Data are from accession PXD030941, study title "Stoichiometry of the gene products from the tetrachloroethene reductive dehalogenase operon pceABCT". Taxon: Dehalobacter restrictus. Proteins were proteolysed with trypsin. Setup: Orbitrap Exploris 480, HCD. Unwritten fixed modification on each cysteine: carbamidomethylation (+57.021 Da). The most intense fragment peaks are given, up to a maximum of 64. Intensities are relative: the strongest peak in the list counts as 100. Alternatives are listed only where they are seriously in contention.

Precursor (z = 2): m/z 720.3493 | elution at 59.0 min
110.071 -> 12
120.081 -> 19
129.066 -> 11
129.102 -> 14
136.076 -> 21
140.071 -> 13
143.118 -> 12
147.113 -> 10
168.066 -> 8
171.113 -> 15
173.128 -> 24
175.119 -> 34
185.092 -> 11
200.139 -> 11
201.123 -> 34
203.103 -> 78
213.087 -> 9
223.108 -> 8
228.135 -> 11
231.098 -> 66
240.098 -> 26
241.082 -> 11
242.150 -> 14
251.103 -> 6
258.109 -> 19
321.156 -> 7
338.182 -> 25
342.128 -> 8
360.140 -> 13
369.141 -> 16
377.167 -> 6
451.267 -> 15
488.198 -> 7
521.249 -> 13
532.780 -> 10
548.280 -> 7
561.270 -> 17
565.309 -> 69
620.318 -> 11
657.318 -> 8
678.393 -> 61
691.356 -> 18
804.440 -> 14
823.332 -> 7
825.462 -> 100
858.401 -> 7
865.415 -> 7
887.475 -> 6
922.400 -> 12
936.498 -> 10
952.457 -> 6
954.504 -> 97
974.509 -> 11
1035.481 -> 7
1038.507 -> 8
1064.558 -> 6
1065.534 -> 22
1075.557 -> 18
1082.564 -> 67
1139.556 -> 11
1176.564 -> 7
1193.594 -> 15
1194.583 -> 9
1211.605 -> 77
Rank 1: GLAYIVM(ox)DPEGMK (confidence 90%)
Explained intensity: 10% | Bonds covered: 7 of 12 | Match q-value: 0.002 | Taxon: Dehalobacter restrictus | Neutral mass: 1438.684 Da | Order not shown by the fragments: G1-L2, M7-D8, P9-M12
Annotation:
110.071 -> 12 (n/a)
120.081 -> 19 (n/a)
129.066 -> 11 (n/a)
129.102 -> 14 (y1-18)
136.076 -> 21 (immonium Y)
140.071 -> 13 (n/a)
143.118 -> 12 (a2)
147.113 -> 10 (y1)
168.066 -> 8 (n/a)
171.113 -> 15 (b2)
173.128 -> 24 (n/a)
175.119 -> 34 (n/a)
185.092 -> 11 (n/a)
200.139 -> 11 (n/a)
201.123 -> 34 (n/a)
203.103 -> 78 (n/a)
213.087 -> 9 (n/a)
223.108 -> 8 (n/a)
228.135 -> 11 (n/a)
231.098 -> 66 (n/a)
240.098 -> 26 (n/a)
241.082 -> 11 (n/a)
242.150 -> 14 (b3)
251.103 -> 6 (n/a)
258.109 -> 19 (n/a)
321.156 -> 7 (n/a)
338.182 -> 25 (n/a)
342.128 -> 8 (n/a)
360.140 -> 13 (n/a)
369.141 -> 16 (n/a)
377.167 -> 6 (n/a)
451.267 -> 15 (n/a)
488.198 -> 7 (n/a)
521.249 -> 13 (n/a)
532.780 -> 10 (n/a)
548.280 -> 7 (n/a)
561.270 -> 17 (y5)
565.309 -> 69 (n/a)
620.318 -> 11 (n/a)
657.318 -> 8 (n/a)
678.393 -> 61 (n/a)
691.356 -> 18 (n/a)
804.440 -> 14 (n/a)
823.332 -> 7 (y7)
825.462 -> 100 (n/a)
858.401 -> 7 (y8-64)
865.415 -> 7 (n/a)
887.475 -> 6 (n/a)
922.400 -> 12 (y8)
936.498 -> 10 (n/a)
952.457 -> 6 (n/a)
954.504 -> 97 (n/a)
974.509 -> 11 (n/a)
1035.481 -> 7 (y9)
1038.507 -> 8 (n/a)
1064.558 -> 6 (n/a)
1065.534 -> 22 (n/a)
1075.557 -> 18 (n/a)
1082.564 -> 67 (n/a)
1139.556 -> 11 (n/a)
1176.564 -> 7 (n/a)
1193.594 -> 15 (n/a)
1194.583 -> 9 (n/a)
1211.605 -> 77 (n/a)